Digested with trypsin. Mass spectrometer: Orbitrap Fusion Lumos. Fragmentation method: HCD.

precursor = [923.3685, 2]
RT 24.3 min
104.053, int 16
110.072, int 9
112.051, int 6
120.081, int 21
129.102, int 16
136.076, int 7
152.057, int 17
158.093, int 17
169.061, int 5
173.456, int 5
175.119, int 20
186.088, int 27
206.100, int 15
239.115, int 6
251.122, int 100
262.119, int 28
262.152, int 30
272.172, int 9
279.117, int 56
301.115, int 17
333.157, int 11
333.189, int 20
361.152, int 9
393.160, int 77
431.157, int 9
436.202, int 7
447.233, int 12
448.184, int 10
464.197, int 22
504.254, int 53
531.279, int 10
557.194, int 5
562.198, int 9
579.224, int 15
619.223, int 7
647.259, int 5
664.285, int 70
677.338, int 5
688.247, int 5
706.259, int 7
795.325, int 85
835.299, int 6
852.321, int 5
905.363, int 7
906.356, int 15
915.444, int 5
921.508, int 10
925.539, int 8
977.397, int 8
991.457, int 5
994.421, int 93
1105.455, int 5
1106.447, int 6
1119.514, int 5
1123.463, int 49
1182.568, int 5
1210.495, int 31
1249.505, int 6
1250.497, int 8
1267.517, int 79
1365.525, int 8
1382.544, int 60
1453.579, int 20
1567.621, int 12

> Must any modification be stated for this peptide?
Yes. The peptide carries the following: carbamidomethylation on C12.

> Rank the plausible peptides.
- MFNADGSEAQMC(cam)GNASR: high, 99%

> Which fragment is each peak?
y1	175.119
y2	262.152
y3	333.189
y4	447.233
y5	504.254
y6	664.285
y7	795.325
y9	994.421
y10	1123.463
y11	1210.495
y12	1267.517
y13	1382.544
y14	1453.579
y15	1567.621
b2	279.117
b3	393.160
b4	464.197
b5	579.224
b8	852.321
y1-NH3	158.093
y6-NH3	647.259
y8-NH3	906.356
y9-NH3	977.397
y10-H2O	1105.455
y10-NH3	1106.447
y12-H2O	1249.505
y12-NH3	1250.497
y13-NH3	1365.525
b5-NH3	562.198
b6-NH3	619.223
b7-NH3	706.259
b8-NH3	835.299
a2	251.122
a4	436.202
internal NA	186.088
internal FN	262.119
internal NAD	301.115
internal FNA	333.157
internal FNAD	448.184
M immonium	104.053
F immonium	120.081

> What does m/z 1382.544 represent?
Ion y13 is the peak at m/z 1382.544: the last 13 residues (DGSEAQMCGNASR), charge 1+.